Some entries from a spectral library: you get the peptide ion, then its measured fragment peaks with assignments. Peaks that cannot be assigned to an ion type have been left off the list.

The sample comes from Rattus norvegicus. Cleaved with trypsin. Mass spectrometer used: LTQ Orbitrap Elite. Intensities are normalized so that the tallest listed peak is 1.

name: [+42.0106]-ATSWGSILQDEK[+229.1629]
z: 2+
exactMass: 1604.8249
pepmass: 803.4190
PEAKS
102.055 (0.18) [imm. E]
159.091 (0.77) [imm. W]
197.093 (0.41) [b2-H2O]
284.124 (0.80) [b3-H2O]
302.136 (0.37) [b3]
376.276 (1.00) [y1]
470.206 (0.25) [b4-H2O]
505.320 (0.69) [y2]
620.352 (0.53) [y3]
731.388 (0.31) [y4-NH3]
748.416 (0.39) [y4]
861.502 (0.54) [y5]
1118.642 (0.31) [y8]
END
P(correct): 0.99

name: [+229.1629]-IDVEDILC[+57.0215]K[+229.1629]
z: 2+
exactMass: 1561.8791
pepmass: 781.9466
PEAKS
230.170 (1.00) [whole tag]
315.259 (0.22) [a1]
343.254 (0.30) [b1]
376.276 (0.32) [y1]
458.282 (0.34) [b2]
536.306 (0.27) [y2]
557.352 (0.08) [b3]
602.303 (0.07) [y8-NH3 2+]
649.394 (0.15) [y3]
686.400 (0.07) [b4]
762.473 (0.19) [y4]
801.419 (0.50) [b5]
914.498 (0.24) [b6]
1006.557 (0.07) [y6]
1007.559 (0.08) [y6 M+1]
1027.605 (0.08) [b7]
1028.615 (0.08) [b7 M+1]
1105.627 (0.07) [y7]
END
P(correct): 0.99

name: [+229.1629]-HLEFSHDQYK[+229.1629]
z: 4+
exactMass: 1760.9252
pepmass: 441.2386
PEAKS
101.071 (0.08) [imm. Q]
102.055 (0.11) [imm. E]
110.071 (1.00) [imm. H]
120.081 (0.27) [imm. F]
136.076 (0.24) [imm. Y]
184.118 (0.21) [b1 2+]
197.103 (0.08) [internal SH-CO]
215.139 (0.06) [internal LE-CO]
225.098 (0.11) [internal SH]
230.170 (0.84) [whole tag]
243.134 (0.05) [internal LE]
244.092 (0.04) [internal DQ]
253.093 (0.10) [internal HD]
305.181 (0.12) [b3 2+]
322.115 (0.03) [internal SHD-H2O]
339.235 (0.19) [a1]
340.125 (0.07) [internal SHD]
365.852 (0.03) [b7 3+]
366.187 (0.05) [b7 3+ M+1]
367.229 (0.86) [b1]
376.276 (0.73) [y1]
413.226 (0.05) [b5-H2O 2+]
422.233 (0.05) [b5 2+]
460.245 (0.08) [y5 2+]
480.314 (0.13) [b2]
487.195 (0.04) [internal FSHD]
494.755 (0.04) [y6-H2O 2+]
503.761 (0.06) [y6 2+]
539.339 (0.48) [y2]
548.277 (0.11) [b7 2+]
577.294 (0.04) [y7 2+]
609.356 (0.19) [b3]
650.371 (0.23) [y3-NH3]
667.398 (0.10) [y3]
756.424 (0.08) [b4]
765.403 (0.05) [y4-NH3]
782.425 (0.18) [y4]
815.467 (0.04) [a5]
825.444 (0.08) [b5-H2O]
843.456 (0.14) [b5]
END
P(correct): 0.99

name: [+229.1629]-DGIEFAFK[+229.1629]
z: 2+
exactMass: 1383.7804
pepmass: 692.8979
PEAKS
102.055 (0.07) [imm. E]
120.081 (0.10) [imm. F]
230.170 (1.00) [whole tag]
345.197 (0.20) [b1]
376.276 (0.42) [y1]
402.219 (0.16) [b2]
487.309 (0.18) [a3]
515.302 (0.13) [b3]
523.344 (0.17) [y2]
594.381 (0.12) [y3]
616.350 (0.06) [a4]
644.343 (0.23) [b4]
683.897 (0.07) [precursor-H2O 2+]
741.452 (0.16) [y4]
763.422 (0.06) [a5]
791.413 (0.16) [b5]
862.452 (0.19) [b6]
870.492 (0.11) [y5]
981.529 (0.05) [a7]
1009.514 (0.07) [b7]
1040.597 (0.11) [y7]
END
P(correct): 0.99

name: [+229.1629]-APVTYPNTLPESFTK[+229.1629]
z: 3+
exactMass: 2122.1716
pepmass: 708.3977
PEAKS
102.055 (0.15) [imm. E]
120.081 (0.28) [imm. F]
136.076 (0.39) [imm. Y]
199.107 (0.28) [internal PE-CO]
212.103 (0.37) [internal PN]
227.103 (0.28) [internal PE]
230.170 (1.00) [whole tag]
273.214 (0.12) [a1]
295.140 (0.40) [internal PNT-H2O]
301.207 (0.23) [b1]
313.151 (0.19) [internal PNT]
376.276 (0.79) [y1]
477.323 (0.40) [y2]
497.330 (0.15) [b3]
570.385 (0.13) [a4]
580.371 (0.22) [b4-H2O]
598.377 (0.52) [b4]
624.394 (0.16) [y3]
711.431 (0.25) [y4]
761.439 (0.84) [b5]
919.513 (0.17) [y6-H2O]
937.517 (0.84) [y6]
END
P(correct): 0.99